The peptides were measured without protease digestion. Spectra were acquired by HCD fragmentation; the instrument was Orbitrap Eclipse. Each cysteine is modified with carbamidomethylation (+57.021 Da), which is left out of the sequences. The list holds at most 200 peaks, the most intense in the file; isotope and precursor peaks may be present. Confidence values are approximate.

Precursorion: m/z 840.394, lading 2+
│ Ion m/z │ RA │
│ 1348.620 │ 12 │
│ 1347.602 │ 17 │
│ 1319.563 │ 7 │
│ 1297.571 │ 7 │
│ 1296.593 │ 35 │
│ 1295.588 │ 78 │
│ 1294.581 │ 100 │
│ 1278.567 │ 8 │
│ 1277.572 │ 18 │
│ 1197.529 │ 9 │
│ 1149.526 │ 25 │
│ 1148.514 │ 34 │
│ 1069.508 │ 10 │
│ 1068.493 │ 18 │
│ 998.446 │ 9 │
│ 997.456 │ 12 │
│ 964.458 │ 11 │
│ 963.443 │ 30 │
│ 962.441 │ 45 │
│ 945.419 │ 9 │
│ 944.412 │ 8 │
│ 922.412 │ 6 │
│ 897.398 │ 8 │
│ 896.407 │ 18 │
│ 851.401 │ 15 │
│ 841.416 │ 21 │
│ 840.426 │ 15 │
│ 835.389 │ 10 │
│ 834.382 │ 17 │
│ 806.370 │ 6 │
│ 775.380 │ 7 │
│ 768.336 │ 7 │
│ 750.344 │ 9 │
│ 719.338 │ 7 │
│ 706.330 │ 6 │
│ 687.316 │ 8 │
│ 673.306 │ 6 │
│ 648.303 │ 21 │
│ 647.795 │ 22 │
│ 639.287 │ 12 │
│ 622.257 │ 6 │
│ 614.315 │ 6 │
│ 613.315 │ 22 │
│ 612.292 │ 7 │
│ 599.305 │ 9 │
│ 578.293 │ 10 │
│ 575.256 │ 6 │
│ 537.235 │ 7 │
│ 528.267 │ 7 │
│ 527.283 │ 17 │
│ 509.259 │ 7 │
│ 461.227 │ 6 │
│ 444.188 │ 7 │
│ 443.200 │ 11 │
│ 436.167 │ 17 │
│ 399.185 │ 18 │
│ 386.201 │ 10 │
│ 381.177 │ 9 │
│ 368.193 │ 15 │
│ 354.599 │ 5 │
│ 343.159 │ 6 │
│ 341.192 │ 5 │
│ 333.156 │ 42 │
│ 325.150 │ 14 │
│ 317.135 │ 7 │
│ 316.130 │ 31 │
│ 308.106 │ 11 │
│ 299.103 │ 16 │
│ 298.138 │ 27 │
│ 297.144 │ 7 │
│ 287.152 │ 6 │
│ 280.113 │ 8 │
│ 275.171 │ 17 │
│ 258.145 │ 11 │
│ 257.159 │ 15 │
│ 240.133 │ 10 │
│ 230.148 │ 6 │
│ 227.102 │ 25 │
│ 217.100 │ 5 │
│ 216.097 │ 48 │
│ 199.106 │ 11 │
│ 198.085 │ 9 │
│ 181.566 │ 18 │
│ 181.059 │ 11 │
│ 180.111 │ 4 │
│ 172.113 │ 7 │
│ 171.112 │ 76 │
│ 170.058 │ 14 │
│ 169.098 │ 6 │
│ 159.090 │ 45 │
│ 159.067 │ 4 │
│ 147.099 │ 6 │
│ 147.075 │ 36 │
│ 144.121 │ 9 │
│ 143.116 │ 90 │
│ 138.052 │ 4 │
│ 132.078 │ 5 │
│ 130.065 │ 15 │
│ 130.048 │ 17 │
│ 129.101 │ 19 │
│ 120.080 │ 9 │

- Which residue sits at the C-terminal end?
  Glutamine, Q.

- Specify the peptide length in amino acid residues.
  It contains 14 residues.

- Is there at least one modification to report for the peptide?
  No reportable modification.

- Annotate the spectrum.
  147.075 y1 +Q, 333.156 y2 +W, 896.407 y6, 997.456 y7 +T, 1068.493 y8 +A, 1197.529 y9 +E, 1294.581 y10 +P, 647.795 y10++, 171.112 b2 +AV, 258.145 b3 +S, 386.201 b4 +Q, 612.292 b6 +PE, 130.048 y1-NH3, 316.130 y2-NH3, 443.200 y3-H2O, 444.188 y3-NH3, 1277.572 y10-NH3, 639.287 y10-NH3++, 240.133 b3-H2O, 368.193 b4-H2O, 143.116 a2, 230.148 a3, 198.085 int SQ-H2O, 199.106 int PE-CO, 216.097 int SQ, 227.102 int PE, 298.138 int PEA, 308.106 int CF, 399.185 int PEAT, 527.283 int PEATK, 120.080 imm F, 159.090 imm W, 144.121 a2 M+1, 172.113 b2 M+1, 217.100 int SQ M+1, 317.135 y2-NH3 M+1, 648.303 y10++ M+1, 1278.567 y10-NH3 M+1, 1295.588 y10 M+1, 1296.593 y10 M+2

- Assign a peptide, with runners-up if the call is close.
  {"AVSQPEATKCFQWQ": "99%"}

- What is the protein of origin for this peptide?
  Lactotransferrin (LTF, P02788), residues 29 to 42.

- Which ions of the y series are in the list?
  y1, y2, y6, y7, y8, y9 and y10.